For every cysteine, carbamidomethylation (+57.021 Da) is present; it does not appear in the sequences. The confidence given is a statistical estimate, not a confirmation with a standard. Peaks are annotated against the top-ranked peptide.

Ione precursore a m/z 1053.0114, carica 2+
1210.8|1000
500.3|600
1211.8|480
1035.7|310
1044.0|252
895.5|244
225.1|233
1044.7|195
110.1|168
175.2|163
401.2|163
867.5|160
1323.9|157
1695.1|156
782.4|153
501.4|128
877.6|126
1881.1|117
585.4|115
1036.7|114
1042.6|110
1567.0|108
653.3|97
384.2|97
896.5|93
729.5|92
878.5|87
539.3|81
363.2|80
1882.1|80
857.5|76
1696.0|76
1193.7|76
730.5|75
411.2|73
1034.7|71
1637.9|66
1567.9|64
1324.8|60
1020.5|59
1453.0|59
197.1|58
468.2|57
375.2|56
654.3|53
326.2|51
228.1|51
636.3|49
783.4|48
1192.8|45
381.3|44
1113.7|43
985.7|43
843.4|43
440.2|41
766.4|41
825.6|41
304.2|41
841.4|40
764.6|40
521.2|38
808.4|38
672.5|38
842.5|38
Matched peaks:
m/z 175.2: y1
m/z 304.2: y2
m/z 375.2: y3
m/z 585.4: y5
m/z 672.5: y6
m/z 729.5: y7
m/z 857.5: y8
m/z 985.7: y9
m/z 1042.6: y10
m/z 1113.7: y11
m/z 1210.8: y12
m/z 1323.9: y13
m/z 1453.0: y14
m/z 1567.0: y15
m/z 1637.9: y16
m/z 1695.1: y17
m/z 1881.1: y18
m/z 225.1: b2
m/z 411.2: b3
m/z 468.2: b4
m/z 539.3: b5
m/z 653.3: b6
m/z 782.4: b7
m/z 895.5: b8
m/z 1192.8: y12-H2O
m/z 1193.7: y12-NH3
m/z 521.2: b5-H2O
m/z 636.3: b6-NH3
m/z 764.6: b7-H2O
m/z 877.6: b8-H2O
m/z 197.1: a2
m/z 440.2: a4
m/z 867.5: a8
m/z 1044.0: p-H2O^2
m/z 654.3: b6 isotope
m/z 783.4: b7 isotope
m/z 896.5: b8 isotope
m/z 1211.8: y12 isotope
m/z 1324.8: y13 isotope
m/z 1567.9: y15 isotope
m/z 1696.0: y17 isotope
m/z 1882.1: y18 isotope
Matches:
  HSWGANELPAGQQGSPLAER	confident
Mods: none
Backbone bonds with an ion: 17 of 19
Source protein: Inner membrane complex protein 18 (TGME49_295360, A0A125YNR8)
Position in protein: 10-29
Protein's organism: Toxoplasma gondii
Order taken from the database: H1-S2, P16-L17

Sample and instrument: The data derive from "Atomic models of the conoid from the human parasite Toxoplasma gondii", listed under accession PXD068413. Source organism: Toxoplasma gondii. Cryo-EM structures of the Toxoplasma gondii conoid complexes were determined and conoid proteins identified. Proteomics of isolated conoid preparations (gel-separated, pooled sections) supported protein identification; a single run is deposited. Digested with trypsin. Analysis was carried out on Orbitrap Eclipse. Expect fragment mass errors of up to 0.5 m/z.